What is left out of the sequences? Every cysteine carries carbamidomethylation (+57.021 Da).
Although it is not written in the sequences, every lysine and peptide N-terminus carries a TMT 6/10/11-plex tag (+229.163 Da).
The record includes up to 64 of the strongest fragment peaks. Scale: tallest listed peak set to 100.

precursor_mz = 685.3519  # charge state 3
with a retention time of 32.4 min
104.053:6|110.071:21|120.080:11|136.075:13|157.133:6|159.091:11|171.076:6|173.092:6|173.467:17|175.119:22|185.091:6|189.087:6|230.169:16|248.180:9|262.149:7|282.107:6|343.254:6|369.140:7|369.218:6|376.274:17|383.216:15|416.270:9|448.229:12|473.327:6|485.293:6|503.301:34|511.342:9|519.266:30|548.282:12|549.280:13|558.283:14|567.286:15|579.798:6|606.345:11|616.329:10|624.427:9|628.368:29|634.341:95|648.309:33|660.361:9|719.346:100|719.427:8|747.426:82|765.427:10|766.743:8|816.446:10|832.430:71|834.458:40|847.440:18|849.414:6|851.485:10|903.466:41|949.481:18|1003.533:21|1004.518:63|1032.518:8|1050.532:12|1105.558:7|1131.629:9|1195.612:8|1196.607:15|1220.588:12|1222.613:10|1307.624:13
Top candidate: SVSMLSN[Deamidated]TTAIAEAWSR (prob. 0.99)
Calculated monoisotopic mass: 2053.0353 Da
Mass error: -0.7 ppm
Backbone bonds with an ion: 15 of 16
Observed mass: 2053.034 Da
Order taken from the database: S1-V2
Peak labels:
- 719.346: y6
- 634.341: b4
- 747.426: b5
- 832.430: y7
- 1004.518: y9
- 903.466: y8
- 834.458: b6
- 503.301: b3
- 648.309: y5
- 519.266: y4
- 175.119: y1
- 949.481: b7
- 230.169: intact tag
- 1307.624: y12
- 448.229: y3
- 1050.532: b8
- 1220.588: y11
- 606.345: a4
- 159.091: Imm-W
- 816.446: b6-H2O
- 1222.613: b10
- 616.329: b4-H2O
- 416.270: b2
- 719.427: a5
- 1032.518: b8-H2O
- 1105.558: y10
- 262.149: y2
- 104.053: Imm-M
- 485.293: b3-H2O
- 173.092: TA internal

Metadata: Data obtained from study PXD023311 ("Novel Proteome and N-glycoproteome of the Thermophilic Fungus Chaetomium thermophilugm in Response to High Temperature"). Sample: Thermochaetoides thermophila. Sample details: strain: CGMCC 3.17990; material: mycelium; medium: CCM medium; time: 3 days growth; temperature: 30, 50 and 55 °C mixed in one TMT set; fraction: 11. Protein cleavage by trypsin. The fragmentation method was HCD, and the measurements were made on Q Exactive Plus.